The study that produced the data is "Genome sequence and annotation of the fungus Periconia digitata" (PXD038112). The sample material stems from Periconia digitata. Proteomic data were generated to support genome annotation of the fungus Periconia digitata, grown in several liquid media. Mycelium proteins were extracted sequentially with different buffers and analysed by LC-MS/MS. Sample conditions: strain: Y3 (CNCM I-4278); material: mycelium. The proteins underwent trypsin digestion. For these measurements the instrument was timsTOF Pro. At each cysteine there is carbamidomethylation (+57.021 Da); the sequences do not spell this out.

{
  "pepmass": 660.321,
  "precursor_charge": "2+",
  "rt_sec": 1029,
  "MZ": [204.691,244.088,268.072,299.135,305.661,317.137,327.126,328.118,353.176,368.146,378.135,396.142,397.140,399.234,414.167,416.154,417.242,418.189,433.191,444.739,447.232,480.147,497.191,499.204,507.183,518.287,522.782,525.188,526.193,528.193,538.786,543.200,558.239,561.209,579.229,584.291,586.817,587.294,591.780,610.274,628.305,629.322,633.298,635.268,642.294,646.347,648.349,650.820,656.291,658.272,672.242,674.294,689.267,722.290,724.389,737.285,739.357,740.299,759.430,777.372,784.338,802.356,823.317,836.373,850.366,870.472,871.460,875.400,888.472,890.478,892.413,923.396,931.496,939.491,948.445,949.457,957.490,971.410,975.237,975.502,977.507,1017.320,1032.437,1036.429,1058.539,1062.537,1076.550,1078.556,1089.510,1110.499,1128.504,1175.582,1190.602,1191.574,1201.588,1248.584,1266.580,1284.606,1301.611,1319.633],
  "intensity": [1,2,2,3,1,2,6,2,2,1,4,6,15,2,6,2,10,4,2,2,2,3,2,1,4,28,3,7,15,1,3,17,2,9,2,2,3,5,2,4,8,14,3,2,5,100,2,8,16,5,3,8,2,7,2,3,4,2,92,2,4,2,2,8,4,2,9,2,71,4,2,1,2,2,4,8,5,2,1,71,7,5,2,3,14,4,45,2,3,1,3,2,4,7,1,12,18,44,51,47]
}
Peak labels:
m/z 417.24: y3
m/z 518.29: y4
m/z 646.35: y5
m/z 759.43: y6
m/z 888.47: y7
m/z 444.74: y7²⁺
m/z 975.50: y8
m/z 1076.55: y9
m/z 1190.60: y10
m/z 244.09: b2
m/z 561.21: b5
m/z 674.29: b6
m/z 802.36: b7
m/z 1032.44: b9
m/z 399.23: y3-H2O
m/z 629.32: y5-NH3
m/z 957.49: y8-H2O
m/z 1058.54: y9-H2O
m/z 327.13: b3-H2O
m/z 543.20: b5-H2O
m/z 784.34: b7-H2O
m/z 1128.50: b10-NH3
m/z 1319.63: precursor
Possible peptides: {"ENTSEIQTELR": "99%"}
Calculated mass: 1318.6365 Da
Species: Periconia digitata
Order not fixed by the main ion series: L10-R11